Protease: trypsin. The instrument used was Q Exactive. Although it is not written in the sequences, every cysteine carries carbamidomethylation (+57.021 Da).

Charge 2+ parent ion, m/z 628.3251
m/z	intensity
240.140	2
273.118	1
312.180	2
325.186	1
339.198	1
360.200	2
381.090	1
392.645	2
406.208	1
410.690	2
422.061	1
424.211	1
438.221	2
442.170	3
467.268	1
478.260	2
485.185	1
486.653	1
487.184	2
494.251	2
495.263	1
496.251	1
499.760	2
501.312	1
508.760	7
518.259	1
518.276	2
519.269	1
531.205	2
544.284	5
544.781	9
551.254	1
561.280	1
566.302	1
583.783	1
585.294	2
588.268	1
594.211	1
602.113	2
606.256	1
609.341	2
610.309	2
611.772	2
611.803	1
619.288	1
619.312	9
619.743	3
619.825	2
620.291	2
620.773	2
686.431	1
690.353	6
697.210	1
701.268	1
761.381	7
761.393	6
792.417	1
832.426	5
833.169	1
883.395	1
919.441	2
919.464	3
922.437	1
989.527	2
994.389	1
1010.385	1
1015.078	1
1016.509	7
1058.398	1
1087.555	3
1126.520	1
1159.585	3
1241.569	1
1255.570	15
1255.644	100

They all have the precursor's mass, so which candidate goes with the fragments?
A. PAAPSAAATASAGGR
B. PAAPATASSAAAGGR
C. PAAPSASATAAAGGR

A = PAAPSAAATASAGGR. b and y ions with a match: 14 for A, 6 for B and 10 for C.

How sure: 0.99
Matched peaks: internal SAGG at 273.118, y4+ at 360.200, b5-H2O+ at 406.208, b5+ at 424.211, b6+ at 495.263, y12-H2O++ at 499.760, y12++ at 508.760, y6+ at 518.276, y13++ at 544.284, b7+ at 566.302, y7+ at 619.312, y8+ at 690.353, y9+ at 761.393, y10+ at 832.426, y11+ at 919.464, y12+ at 1016.509, y13+ at 1087.555, p+ at 1255.644